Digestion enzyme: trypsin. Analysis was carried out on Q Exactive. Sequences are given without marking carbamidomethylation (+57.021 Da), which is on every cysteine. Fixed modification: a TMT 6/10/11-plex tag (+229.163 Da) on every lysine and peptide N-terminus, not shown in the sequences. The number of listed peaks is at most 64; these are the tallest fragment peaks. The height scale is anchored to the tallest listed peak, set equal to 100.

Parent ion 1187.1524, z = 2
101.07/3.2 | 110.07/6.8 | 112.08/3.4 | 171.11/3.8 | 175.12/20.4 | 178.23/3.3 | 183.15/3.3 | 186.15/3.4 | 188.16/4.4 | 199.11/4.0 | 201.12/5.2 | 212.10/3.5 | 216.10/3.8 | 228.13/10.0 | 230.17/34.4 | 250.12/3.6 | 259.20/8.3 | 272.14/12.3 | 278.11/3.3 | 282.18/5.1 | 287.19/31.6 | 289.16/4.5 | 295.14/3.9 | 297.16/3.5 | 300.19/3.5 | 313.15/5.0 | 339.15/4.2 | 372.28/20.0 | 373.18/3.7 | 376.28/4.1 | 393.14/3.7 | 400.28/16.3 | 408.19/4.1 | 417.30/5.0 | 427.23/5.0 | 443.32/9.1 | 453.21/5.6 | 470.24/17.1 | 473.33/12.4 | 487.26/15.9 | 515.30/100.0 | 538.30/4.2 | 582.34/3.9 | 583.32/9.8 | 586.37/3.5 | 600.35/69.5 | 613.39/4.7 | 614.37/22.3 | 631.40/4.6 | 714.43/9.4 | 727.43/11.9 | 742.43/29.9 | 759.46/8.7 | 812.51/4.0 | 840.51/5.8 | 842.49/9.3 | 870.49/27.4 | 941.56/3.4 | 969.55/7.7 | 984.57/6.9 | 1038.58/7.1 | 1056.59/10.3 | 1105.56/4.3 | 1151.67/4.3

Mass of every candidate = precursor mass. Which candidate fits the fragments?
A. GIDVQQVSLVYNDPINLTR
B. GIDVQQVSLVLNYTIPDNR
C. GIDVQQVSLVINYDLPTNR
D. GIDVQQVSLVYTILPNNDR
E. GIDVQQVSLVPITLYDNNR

C - GIDVQQVSLVINYDLPTNR. In terms of matched b and y ions, the counts are 10 for A, 11 for B, 13 for C, 10 for D and 11 for E.

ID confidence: 0.99
Peak annotations:
175.12  y1
289.16  y2
487.26  y4
600.35  y5
1105.56  y9
287.19  b1
400.28  b2
515.30  b3
614.37  b4
742.43  b5
870.49  b6
969.55  b7
1056.59  b8
272.14  y2-NH3
373.18  y3-NH3
470.24  y4-NH3
582.34  y5-H2O
583.32  y5-NH3
1038.58  b8-H2O
1151.67  b9-H2O
259.20  a1
372.28  a2
586.37  a4
714.43  a5
842.49  a6
941.56  a7
199.11  int PT
201.12  int SL
216.10  int TN
228.13  int VQ
250.12  int NY-CO
278.11  int NY
282.18  int VSL-H2O
295.14  int PTN-H2O
300.19  int VSL
313.15  int PTN
393.14  int NYD
230.17  intact tag